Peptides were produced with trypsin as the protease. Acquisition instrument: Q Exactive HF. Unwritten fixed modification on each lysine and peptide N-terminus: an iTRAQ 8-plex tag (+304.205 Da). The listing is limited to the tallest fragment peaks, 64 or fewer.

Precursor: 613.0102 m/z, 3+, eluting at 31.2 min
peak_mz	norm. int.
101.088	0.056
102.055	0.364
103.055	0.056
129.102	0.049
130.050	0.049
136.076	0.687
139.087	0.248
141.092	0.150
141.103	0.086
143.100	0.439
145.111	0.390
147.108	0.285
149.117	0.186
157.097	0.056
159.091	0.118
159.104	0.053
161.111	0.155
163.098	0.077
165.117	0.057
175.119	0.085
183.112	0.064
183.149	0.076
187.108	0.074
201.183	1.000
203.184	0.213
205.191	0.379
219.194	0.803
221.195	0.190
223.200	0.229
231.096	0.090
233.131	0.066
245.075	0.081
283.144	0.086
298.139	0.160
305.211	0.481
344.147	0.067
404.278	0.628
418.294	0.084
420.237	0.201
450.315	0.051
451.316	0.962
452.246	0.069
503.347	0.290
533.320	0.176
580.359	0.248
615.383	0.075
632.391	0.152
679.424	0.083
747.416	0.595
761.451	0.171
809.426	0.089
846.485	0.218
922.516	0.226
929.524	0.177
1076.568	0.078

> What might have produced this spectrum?
VVEDVTEFYK, 99%

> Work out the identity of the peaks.
y1 at 451.316; immonium Y at 136.076; b1 at 404.278; b4 at 747.416; tag ion at 305.211; immonium E at 102.055; b2 at 503.347; b5 at 846.485; b6-H2O at 929.524; y3 at 761.451; b3 at 632.391; b7 at 1076.568; int. VED at 344.147

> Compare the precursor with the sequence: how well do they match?
From the calculated m/z, 613.0116, an error of -2.3 ppm follows.

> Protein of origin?
Tetraspanin (A0A3Q1F616), residues 116 to 125; it is shared, with other genes numbering 2.

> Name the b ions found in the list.
b1, b2, b3, b4, b5 and b7.

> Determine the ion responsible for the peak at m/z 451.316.
At m/z 451.316 the ion is y1, which denotes the last residue (K), charge 1+.